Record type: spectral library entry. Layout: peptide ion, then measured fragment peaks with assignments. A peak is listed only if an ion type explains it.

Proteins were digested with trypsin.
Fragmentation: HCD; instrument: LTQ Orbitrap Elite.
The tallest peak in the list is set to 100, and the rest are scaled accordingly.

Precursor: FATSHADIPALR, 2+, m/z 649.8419
120.081 | 69 immonium F;
175.119 | 100 y1;
219.114 | 26 b2;
446.756 | 68 y8++;
456.292 | 50 y4;
540.797 | 35 y10++;
569.377 | 42 y5;
615.298 | 27 b6;
640.833 | 54 precursor-H2O++;
684.402 | 56 y6;
755.439 | 77 y7;
892.501 | 52 y8
Match probability: 0.90

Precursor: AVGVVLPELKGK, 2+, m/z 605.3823
129.103 | 25 y1-H2O;
143.118 | 63 a2;
171.113 | 38 b2;
228.134 | 44 b3;
242.186 | 10 internal LK;
256.166 | 28 internal VGV;
299.206 | 38 a4;
327.204 | 46 b4;
332.232 | 8 y3;
426.273 | 10 b5;
445.312 | 13 y4;
468.283 | 17 internal PELK;
569.870 | 8 y11++;
653.404 | 10 y6-H2O;
671.410 | 100 y6;
784.493 | 64 y7;
883.557 | 79 y8;
1039.651 | 68 y10
Match probability: 0.99

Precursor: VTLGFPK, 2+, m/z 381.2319
120.081 | 21 immonium F;
129.103 | 19 y1-H2O;
147.113 | 9 y1;
173.129 | 46 a2;
201.124 | 31 b2;
226.154 | 10 y2-H2O;
244.167 | 100 y2;
391.237 | 12 y3;
448.258 | 33 y4;
561.342 | 68 y5;
662.386 | 67 y6
Match probability: 0.99